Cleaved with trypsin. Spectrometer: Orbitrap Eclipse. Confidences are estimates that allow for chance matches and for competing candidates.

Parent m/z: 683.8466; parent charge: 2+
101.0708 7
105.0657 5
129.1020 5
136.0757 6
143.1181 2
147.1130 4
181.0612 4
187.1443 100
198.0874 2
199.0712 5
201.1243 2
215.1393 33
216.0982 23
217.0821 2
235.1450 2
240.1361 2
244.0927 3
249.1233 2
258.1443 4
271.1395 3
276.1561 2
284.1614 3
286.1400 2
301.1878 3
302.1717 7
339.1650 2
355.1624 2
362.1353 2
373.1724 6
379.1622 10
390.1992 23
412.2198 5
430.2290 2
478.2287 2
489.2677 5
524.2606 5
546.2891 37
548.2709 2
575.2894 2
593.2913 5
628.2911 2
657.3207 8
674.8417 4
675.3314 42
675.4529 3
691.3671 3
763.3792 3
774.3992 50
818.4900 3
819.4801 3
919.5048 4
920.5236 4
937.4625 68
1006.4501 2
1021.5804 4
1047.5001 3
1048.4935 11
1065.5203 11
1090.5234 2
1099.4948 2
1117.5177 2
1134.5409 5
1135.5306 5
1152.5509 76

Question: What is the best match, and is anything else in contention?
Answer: TLSQYVEGVNEK (near certain, 99%)

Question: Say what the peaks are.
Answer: 101.07 Q immonium, 129.10 y1-18, 136.08 Y immonium, 147.11 y1, 187.14 a2, 198.09 int(SQ-18), 201.12 int(LS), 215.14 b2, 216.10 int(SQ), 244.09 int(NE), 258.14 y2-18, 271.14 int(GVN), 276.16 y2, 284.16 b3-18, 286.14 int(VEG), 302.17 b3, 373.17 y3-17, 379.16 int(SQY), 390.20 y3, 412.22 b4-18, 430.23 b4, 478.23 int(SQYV), 489.27 y4, 524.26 y9-18^2, 546.29 y5, 593.29 b5, 657.32 y6-18, 674.84 p-18^2, 675.33 y6, 774.40 y7, 937.46 y8, 1048.49 y9-17, 1065.52 y9, 1134.54 y10-18, 1135.53 y10-17, 1152.55 y10